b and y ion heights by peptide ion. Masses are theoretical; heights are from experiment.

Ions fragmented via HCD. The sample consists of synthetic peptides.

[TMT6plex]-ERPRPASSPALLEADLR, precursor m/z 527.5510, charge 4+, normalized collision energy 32
```text
175.119 (5) "y1"
288.203 (44) "y2"
358.701 (3) "y6++"
370.879 (4) "b8+++"
403.230 (13) "y3"
426.909 (29) "b10+++"
464.603 (15) "b11+++"
474.267 (23) "y4"
502.298 (5) "b12+++"
545.312 (4) "b13+++"
555.815 (11) "b8++"
603.310 (52) "y5"
607.334 (2) "b15+++"
639.859 (100) "b10++"
696.401 (79) "b11++"
716.394 (33) "y6"
752.943 (12) "b12++"
817.465 (2) "b13++"
829.478 (8) "y7"
900.515 (2) "y8"
```

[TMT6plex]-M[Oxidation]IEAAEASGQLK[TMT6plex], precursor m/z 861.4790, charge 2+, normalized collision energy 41
```text
376.276 (100) "y1"
377.206 (34) "b1"
489.360 (46) "y2"
490.290 (6) "b2"
617.418 (13) "y3"
619.332 (10) "b3"
674.440 (29) "y4"
690.369 (6) "b4"
761.472 (33) "y5"
832.509 (32) "y6"
890.449 (4) "b6"
961.552 (13) "y7"
1032.589 (15) "y8"
1103.626 (13) "y9"
1232.668 (7) "y10"
1345.752 (4) "y11"
```

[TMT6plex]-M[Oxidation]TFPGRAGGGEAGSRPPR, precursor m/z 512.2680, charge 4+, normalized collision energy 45
```text
175.119 (79) "y1"
185.116 (5) "y3++"
263.166 (4) "y4++"
272.172 (16) "y2"
306.682 (3) "y5++"
335.193 (5) "y6++"
369.224 (100) "y3"
370.712 (80) "y7++"
377.206 (10) "b1"
423.225 (3) "y13+++"
435.233 (4) "y8++"
442.232 (3) "y14+++"
463.744 (4) "y9++"
474.583 (14) "y15+++"
478.253 (16) "b2"
492.254 (14) "y10++"
520.765 (33) "y11++"
523.606 (55) "y16+++"
556.284 (44) "y12++"
557.289 (43) "y17+++"
559.949 (3) "b15+++"
589.303 (4) "b10++"
625.322 (8) "b3"
634.334 (7) "y13++"
653.824 (4) "b11++"
662.845 (2) "y14++"
669.379 (5) "y6"
711.371 (12) "y15++"
740.416 (3) "y7"
784.906 (6) "y16++"
835.430 (4) "y17++"
983.502 (3) "y10"
1040.523 (3) "y11"
1111.560 (4) "y12"
```

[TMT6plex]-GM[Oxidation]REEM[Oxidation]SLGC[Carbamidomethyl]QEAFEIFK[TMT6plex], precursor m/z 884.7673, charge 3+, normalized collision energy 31
```text
262.176 (2) "y2++"
360.189 (4) "b4++"
376.276 (49) "y1"
424.710 (10) "b5++"
498.228 (2) "b6++"
523.344 (100) "y2"
541.744 (4) "b7++"
598.286 (8) "b8++"
626.797 (6) "b9++"
636.428 (69) "y3"
765.471 (73) "y4"
770.841 (14) "b11++"
829.427 (4) "y12++"
835.363 (49) "b12++"
848.413 (8) "b5"
870.881 (43) "b13++"
944.415 (22) "b14++"
983.576 (59) "y6"
995.449 (6) "b6"
1008.937 (43) "b15++"
1065.479 (22) "b16++"
1110.037 (2) "y16++"
1112.619 (27) "y7"
1139.013 (4) "b17++"
1195.565 (6) "b8"
1240.677 (10) "y8"
1252.586 (4) "b9"
1400.708 (2) "y9"
1457.730 (8) "y10"
1570.814 (2) "y11"
```

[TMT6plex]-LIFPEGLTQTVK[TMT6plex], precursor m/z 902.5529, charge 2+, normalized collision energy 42
```text
343.254 (100) "b1"
376.276 (31) "y1"
456.338 (46) "b2"
475.344 (9) "y2"
576.392 (8) "y3"
603.407 (15) "b3"
704.450 (4) "y4"
805.498 (5) "y5"
829.502 (2) "b5"
886.524 (3) "b6"
975.604 (3) "y7"
999.608 (1) "b7"
1201.699 (5) "y9"
```

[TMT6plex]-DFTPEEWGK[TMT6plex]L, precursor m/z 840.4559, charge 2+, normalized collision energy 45
```text
345.197 (100) "b1"
489.360 (11) "y2"
492.266 (41) "b2"
546.381 (21) "y3"
593.313 (26) "b3"
732.461 (13) "y4"
819.409 (10) "b5"
861.503 (5) "y5"
948.451 (8) "b6"
990.546 (2) "y6"
1087.599 (8) "y7"
1188.646 (1) "y8"
```

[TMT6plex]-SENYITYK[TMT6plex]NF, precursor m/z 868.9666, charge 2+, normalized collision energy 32
```text
317.202 (20) "b1"
446.245 (40) "b2"
560.288 (43) "b3"
637.387 (38) "y3"
723.351 (72) "b4"
729.406 (71) "b8++"
786.427 (100) "b9++"
800.450 (44) "y4"
836.435 (77) "b5"
901.498 (87) "y5"
937.483 (51) "b6"
1014.582 (53) "y6"
1100.546 (28) "b7"
1177.646 (20) "y7"
1291.688 (32) "y8"
1420.731 (16) "y9"
```